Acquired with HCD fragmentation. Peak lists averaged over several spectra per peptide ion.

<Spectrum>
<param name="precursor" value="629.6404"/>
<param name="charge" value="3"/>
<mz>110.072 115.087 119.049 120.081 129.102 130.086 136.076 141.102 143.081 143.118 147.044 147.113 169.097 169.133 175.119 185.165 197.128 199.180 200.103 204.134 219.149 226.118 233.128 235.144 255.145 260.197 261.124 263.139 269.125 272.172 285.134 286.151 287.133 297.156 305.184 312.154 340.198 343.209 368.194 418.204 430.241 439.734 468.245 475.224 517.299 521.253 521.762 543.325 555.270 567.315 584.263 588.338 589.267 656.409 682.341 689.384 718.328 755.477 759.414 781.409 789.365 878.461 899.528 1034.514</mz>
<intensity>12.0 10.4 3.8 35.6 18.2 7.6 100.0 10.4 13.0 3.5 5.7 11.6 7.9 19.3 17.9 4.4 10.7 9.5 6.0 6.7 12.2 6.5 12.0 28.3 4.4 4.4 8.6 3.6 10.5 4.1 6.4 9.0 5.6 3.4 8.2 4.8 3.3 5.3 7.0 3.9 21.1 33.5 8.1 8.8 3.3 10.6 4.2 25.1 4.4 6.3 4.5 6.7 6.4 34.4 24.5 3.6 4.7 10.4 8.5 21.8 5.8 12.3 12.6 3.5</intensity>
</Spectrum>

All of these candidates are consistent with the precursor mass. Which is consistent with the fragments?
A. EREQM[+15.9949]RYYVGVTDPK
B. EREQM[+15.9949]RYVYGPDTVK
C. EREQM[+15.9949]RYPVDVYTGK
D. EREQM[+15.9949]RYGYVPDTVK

Candidate C, EREQM[+15.9949]RYPVDVYTGK. The number of matched b and y ions is 5 for A, 5 for B, 10 for C and 5 for D.

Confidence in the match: near certain, 99%
Matched peaks: 129.102 [y1-H2O], 130.086 [y1-NH3], 136.076 [Y immonium], 147.113 [y1], 204.134 [y2], 269.125 [b2-NH3], 286.151 [b2], 305.184 [y3], 312.154 [internal PVD], 439.734 [y8(2+)], 468.245 [y4], 475.224 [internal YPVD], 567.315 [y5], 682.341 [y6], 781.409 [y7], 878.461 [y8]